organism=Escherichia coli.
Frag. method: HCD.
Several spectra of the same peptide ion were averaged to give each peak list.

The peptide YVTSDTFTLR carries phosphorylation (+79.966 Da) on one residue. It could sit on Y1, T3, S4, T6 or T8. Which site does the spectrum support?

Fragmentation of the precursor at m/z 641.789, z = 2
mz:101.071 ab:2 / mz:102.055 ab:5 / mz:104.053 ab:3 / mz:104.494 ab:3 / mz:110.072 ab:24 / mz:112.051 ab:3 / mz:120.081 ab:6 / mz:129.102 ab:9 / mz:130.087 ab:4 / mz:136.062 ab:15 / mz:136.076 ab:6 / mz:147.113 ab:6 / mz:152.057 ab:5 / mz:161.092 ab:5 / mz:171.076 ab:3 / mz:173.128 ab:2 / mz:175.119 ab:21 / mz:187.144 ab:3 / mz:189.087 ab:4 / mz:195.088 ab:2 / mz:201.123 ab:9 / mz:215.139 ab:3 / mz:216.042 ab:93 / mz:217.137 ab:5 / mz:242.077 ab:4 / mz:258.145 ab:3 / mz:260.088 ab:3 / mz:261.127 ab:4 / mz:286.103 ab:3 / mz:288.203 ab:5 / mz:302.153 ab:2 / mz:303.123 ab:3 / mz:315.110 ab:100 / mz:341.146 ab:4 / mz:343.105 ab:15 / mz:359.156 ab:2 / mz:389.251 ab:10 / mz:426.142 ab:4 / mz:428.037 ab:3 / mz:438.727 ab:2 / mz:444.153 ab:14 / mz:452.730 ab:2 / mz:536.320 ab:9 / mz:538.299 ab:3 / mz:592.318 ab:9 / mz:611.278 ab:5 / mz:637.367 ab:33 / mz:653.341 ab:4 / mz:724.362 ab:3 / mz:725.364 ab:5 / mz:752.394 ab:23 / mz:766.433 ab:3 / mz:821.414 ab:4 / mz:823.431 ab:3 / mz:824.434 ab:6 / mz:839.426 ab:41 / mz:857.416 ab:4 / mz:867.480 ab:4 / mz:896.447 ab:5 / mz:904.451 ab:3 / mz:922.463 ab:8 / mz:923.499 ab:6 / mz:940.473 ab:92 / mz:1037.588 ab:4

Site = Y1; peptide = Y(ph)VTSDTFTLR. When tested against b2 at 343.105 and y8 at 940.473, the placement at Y1 holds and the placement at T3 does not. It is Y1, and not S4, that fits b2 at 343.105, y7 at 839.426 and y8 at 940.473. Placement on Y1 fits y5 at 637.367, y7 at 839.426 and y8 at 940.473; placement on T6 does not.

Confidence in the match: confident
Ions assigned:
a2 315.110
a1 216.042
y8 940.473
y7 839.426
y5 637.367
y6 752.394
y1 175.119
b2 343.105
b3 444.153
y3 389.251
y4 536.320
int(VT) 201.123
y8-H2O 922.463
imm. Y 136.076
imm. F 120.081
y2 288.203
int(TS-CO) 161.092
y7-H2O 821.414
b3-H2O 426.142
int(TS) 189.087
int(TL-CO) 187.144
int(TL) 215.139
int(TS-H2O) 171.076
int(VT-CO) 173.128